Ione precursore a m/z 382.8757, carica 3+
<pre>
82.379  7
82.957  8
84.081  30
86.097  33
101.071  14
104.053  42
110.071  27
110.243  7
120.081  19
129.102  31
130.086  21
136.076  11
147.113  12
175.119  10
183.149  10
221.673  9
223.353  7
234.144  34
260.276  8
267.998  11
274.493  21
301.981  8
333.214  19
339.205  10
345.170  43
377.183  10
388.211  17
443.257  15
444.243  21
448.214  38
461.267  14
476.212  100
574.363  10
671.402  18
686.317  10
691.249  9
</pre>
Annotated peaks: y1 +K 147.11 | y2 +S 234.14 | y3 +V 333.21 | y4 +Q 461.27 | y5 +I 574.36 | y6 +P 671.40 | b3 +RMG 345.17 | b4 +M 476.21 | y1-H2O 129.10 | y1-NH3 130.09 | y4-H2O 443.26 | y4-NH3 444.24 | a4 448.21 | Imm-K-NH3 84.08 | Imm-L/I 86.10 | Imm-Q 101.07 | Imm-M 104.05
Best match: RMGMPIQVSK
Probability: 99%
PTMs: none; Chemical formula: C48H87N15O13S2; Error: +0.3 ppm; Backbone bonds with an ion: 7 of 9; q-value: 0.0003; Order not fixed by the main ion series: R1-G3

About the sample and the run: The study covers Leishmania tarentolae and Trypanosoma cruzi cruzi. Cleaved with trypsin. Spectra were acquired on Q Exactive.